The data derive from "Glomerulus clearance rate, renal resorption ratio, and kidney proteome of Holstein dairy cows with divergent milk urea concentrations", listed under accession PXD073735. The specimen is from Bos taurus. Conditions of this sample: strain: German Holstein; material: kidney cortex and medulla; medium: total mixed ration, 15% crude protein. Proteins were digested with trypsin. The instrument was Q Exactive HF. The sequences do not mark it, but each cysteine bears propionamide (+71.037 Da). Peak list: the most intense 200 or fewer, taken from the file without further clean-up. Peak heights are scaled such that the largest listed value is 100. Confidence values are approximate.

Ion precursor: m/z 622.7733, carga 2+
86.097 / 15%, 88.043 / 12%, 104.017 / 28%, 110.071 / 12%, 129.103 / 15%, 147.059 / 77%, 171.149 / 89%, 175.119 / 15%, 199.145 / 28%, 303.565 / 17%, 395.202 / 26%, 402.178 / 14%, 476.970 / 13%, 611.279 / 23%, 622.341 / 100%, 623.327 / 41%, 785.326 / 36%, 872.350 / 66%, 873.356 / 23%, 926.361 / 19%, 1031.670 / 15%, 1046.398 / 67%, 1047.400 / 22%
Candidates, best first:
  VVCSCTDGYR	99%
Modified residues: only the fixed ones; Precursor mass error: -0.4 ppm; Matched intensity: 51%; Bonds covered: 6 of 9; Source protein: Coagulation factor IX (F9, P00741); Protein's organism: Bos taurus
Matched peaks: 171.149 a2 | 1046.398 y8 | 872.350 y7 | 785.326 y6 | 199.145 b2 | 395.202 y3 | 873.356 y7 13C | 611.279 y5 | 1047.400 y8 13C | 175.119 y1